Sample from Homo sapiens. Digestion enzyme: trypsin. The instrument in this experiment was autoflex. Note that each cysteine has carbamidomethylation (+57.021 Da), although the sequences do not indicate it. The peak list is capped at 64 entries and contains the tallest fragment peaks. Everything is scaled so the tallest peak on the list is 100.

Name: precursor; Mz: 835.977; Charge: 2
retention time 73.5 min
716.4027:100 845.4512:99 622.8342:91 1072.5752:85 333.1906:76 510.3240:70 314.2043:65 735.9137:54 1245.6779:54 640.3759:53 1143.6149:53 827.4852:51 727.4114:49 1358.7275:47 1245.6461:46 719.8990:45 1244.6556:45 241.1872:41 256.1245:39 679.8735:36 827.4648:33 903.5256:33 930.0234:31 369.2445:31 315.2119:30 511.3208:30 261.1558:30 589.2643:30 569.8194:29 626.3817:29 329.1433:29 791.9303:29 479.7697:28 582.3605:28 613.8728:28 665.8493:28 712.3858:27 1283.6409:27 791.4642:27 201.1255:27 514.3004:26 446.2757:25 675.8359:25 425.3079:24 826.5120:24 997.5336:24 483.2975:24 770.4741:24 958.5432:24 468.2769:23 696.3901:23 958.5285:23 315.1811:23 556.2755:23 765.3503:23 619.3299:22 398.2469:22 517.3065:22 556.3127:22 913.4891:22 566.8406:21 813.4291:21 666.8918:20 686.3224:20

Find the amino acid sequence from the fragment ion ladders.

The precursor's neutral mass is 1669.939 Da, given m/z 835.977 and charge 2+.

y series, read from the C-terminus, beginning at water plus a proton (19.018):
y2 333.1906: +314.1728 = a gap that fits K + W (order open)
y3 446.2757: +113.0851 = L/I
y4 517.3065: +71.0308 = A
y6 716.4027: +199.0962 = a gap that fits A + Q (order open)
y7 845.4512: +129.0485 = E
y8 958.5285: +113.0773 = L/I
y9 1072.5752: +114.0467 = N
y10 1143.6149: +71.0397 = A
y11 1244.6556: +101.0407 = T
Remainder from the last y ion to MH+: 426.29 = a gap that this step does not resolve

Take a proton (1.007) as the start and read the b series from the N-terminus:
b2 201.1255: +200.1182 = a gap that fits L/I + S, or T + V (order open)
b3 314.2043: +113.0788 = L/I
b? 826.5120: +512.3077 = a gap that this step does not resolve

Between the cleavages of b 314.2043 and y 1244.6556, by the precursor mass: 113.09 = L/I

From these steps alone: <200.1182>LLTANLE<199.0962>AL<314.1728>. Leu and Ile weigh the same, so both are written L.

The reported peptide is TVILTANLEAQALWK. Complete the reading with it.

TV weighs 200.116, for the gap of 200.1182.
AQ weighs 199.096, for the gap of 199.0962.
WK weighs 314.174, for the gap of 314.1728.
The peptide's calculated mass is 1669.940 Da.

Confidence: firm
Fragment assignments: 201.1255 = b2, 314.2043 = b3, 315.1811 = y2-H2O, 329.1433 = internal-EAQ, 333.1906 = y2, 446.2757 = y3, 479.7697 = y8++, 510.3240 = b5-H2O, 517.3065 = y4, 622.8342 = y11++, 696.3901 = b7-NH3, 716.4027 = y6, 727.4114 = y13-NH3++, 735.9137 = y13++, 826.5120 = b8, 827.4648 = parent-NH3++, 845.4512 = y7, 958.5285 = y8, 1072.5752 = y9, 1143.6149 = y10, 1244.6556 = y11